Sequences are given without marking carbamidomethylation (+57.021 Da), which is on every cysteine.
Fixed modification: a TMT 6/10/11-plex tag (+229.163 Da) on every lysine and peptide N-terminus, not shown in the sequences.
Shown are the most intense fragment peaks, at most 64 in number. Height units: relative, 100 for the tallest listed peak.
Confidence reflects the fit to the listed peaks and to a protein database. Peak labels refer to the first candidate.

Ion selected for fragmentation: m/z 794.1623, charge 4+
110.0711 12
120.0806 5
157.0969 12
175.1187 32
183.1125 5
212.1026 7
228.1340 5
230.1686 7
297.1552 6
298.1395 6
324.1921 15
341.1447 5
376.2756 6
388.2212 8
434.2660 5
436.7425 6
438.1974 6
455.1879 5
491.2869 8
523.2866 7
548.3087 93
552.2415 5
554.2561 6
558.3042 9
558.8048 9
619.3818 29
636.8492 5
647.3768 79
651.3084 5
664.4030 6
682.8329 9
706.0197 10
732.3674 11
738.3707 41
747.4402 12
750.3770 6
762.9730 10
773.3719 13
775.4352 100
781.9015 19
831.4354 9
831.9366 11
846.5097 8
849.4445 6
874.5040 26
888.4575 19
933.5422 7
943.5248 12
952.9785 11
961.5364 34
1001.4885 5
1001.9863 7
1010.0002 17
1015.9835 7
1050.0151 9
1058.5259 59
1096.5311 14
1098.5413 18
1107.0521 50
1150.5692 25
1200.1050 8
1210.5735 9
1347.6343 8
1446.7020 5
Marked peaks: b6 775.4352, b5 647.3768, y17^2+ 1058.5259, y18^2+ 1107.0521, y18^3+ 738.3707, b8 961.5364, y1 175.1187, b7 874.5040, y19^2+ 1150.5692, y12^2+ 781.9015, y14^2+ 888.4575, y18-NH3^2+ 1098.5413, y16^2+ 1010.0002, y8-NH3 1096.5311, y5 773.3719, internal GV 157.0969, immonium H 110.0711, b8-H2O 943.5248, y13^2+ M+1 831.9366, y11^2+ 732.3674, y15^2+ 952.9785, y17^3+ 706.0197, y17-NH3^2+ 1050.0151, y9-NH3 1210.5735, y13^2+ 831.4354, y10^2+ 682.8329, y10-NH3 1347.6343, y20^2+ 1200.1050, y16-NH3^2+ M+1 1001.9863, internal PN 212.1026, whole tag 230.1686, internal PNENV 554.2561, internal PPNE 438.1974, internal PNEN 455.1879, internal PPNENV 651.3084, immonium F 120.0806, y16-NH3^2+ 1001.4885, internal PNE 341.1447, internal VQ 228.1340, internal PPNEN 552.2415, y11-NH3 1446.7020
Match: GFGGVQVSPPNENVVVHNPSRPWWER
ID confidence: firm
Modified residues: only the fixed ones
Calculated monoisotopic mass: 3172.6158 Da
Intensity explained: 73%
Backbone bonds with an ion: 14 of 25

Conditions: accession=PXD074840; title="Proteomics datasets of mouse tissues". The specimen is from Mus musculus. Peptides were generated by digestion with trypsin. Mass spectrometer: Orbitrap Exploris 240. Fragmentation method: HCD.